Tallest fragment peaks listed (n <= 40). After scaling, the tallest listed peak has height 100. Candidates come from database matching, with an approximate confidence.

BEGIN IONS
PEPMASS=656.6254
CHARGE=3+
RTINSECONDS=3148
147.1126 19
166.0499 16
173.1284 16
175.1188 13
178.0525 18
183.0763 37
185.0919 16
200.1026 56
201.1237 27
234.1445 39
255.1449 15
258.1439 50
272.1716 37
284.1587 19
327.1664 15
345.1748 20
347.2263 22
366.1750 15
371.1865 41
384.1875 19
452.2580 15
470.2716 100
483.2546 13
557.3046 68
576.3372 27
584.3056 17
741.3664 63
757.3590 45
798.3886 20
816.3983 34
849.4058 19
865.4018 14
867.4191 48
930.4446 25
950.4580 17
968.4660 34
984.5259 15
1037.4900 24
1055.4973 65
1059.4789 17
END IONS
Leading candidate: AQTTVTC(cam)M(ox)ENGW(ox)SPTPR
ID confidence: fair
Peak identities: 175.1188 y(1) | 272.1716 y(2) | 470.2716 y(4) | 557.3046 y(5) | 816.3983 y(7) | 930.4446 y(8) | 1059.4789 y(9) | 200.1026 b(2) | 255.1449 y(2)-17 | 452.2580 y(4)-18 | 741.3664 y(6)-18 | 371.1865 y(6)-18^2 | 798.3886 y(7)-18 | 183.0763 b(2)-17 | 384.1875 b(4)-18 | 483.2546 b(5)-18 | 584.3056 b(6)-18 | 173.1284 int. TV-28 | 185.0919 int. SP | 201.1237 int. TV

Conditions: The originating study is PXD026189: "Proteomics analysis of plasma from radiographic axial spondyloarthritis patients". The sample was prepared from Homo sapiens. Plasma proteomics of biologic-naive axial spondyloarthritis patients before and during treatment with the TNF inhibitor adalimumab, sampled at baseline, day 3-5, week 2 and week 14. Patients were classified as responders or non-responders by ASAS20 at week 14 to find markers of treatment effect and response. Experimental condition: material: depleted plasma; time: baseline; treatment: none (pre-treatment); clinical group: axial spondyloarthritis, responder. Proteins were cut into peptides with trypsin. The instrument used was Q Exactive HF.